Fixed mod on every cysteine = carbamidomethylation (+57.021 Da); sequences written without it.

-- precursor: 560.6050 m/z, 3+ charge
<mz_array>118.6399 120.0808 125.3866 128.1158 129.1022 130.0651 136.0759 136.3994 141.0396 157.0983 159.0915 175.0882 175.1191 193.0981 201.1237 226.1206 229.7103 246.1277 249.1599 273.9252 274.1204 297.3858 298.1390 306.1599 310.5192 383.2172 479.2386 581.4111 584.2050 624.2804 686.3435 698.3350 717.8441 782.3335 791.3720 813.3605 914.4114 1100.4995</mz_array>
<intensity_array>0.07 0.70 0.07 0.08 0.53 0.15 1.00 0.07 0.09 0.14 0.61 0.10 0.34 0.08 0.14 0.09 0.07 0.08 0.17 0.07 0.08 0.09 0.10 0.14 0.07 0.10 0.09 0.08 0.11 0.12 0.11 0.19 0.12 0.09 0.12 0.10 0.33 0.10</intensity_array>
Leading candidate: VGYLFWTDWEAHR (0.99)
Modifications: none
Chemical formula: C81H106N20O20
Theoretical neutral mass: 1678.7892 Da
Error: +2.3 ppm
Intensity explained: 63%
From protein: EGF-like domain-containing protein (NEMVEDRAFT_v1g177505, A7RGB1)
Residues: 530-542
Observed mass: 1678.793 Da
Order not shown by the fragments: V1-G2, Y3-L4, W9-E10, A11-H12
Peaks accounted for:
175.1191	y1
383.2172	y3
698.3350	y5
813.3605	y6
914.4114	y7
1100.4995	y8
624.2804	y9^2
157.0983	b2
129.1022	a2
120.0808	immonium F
136.0759	immonium Y
159.0915	immonium W

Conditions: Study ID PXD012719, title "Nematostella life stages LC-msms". Sample: Nematostella vectensis. Cleaved with trypsin. MS/MS on Q Exactive, fragmentation by HCD.